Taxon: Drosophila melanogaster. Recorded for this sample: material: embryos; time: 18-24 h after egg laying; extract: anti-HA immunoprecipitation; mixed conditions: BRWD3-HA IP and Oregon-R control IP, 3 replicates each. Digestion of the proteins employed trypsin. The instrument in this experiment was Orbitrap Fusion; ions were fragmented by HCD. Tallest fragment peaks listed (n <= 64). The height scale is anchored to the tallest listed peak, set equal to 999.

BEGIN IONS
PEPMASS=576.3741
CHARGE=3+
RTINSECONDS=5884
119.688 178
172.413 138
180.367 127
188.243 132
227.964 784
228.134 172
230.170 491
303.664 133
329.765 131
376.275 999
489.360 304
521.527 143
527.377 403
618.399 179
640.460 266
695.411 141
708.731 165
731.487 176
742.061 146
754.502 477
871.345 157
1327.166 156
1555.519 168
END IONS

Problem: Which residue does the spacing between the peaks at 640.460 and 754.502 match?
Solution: The gap is 114.042, which matches asparagine (N), residue mass 114.043.

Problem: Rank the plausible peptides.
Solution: [+229.1629]-IALLNIELELK[+229.1629]
P(correct): 0.99
Runners-up: nothing close

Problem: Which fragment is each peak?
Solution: y1 at 376.28; y2 at 489.36; y3 at 618.40; y4 at 731.49; b3 at 527.38; b4 at 640.46; b5 at 754.50; internal-LN at 228.13; cleaved tag at 230.17

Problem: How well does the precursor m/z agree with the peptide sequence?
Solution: m/z calculated: 576.3743. Resulting error: -0.3 ppm.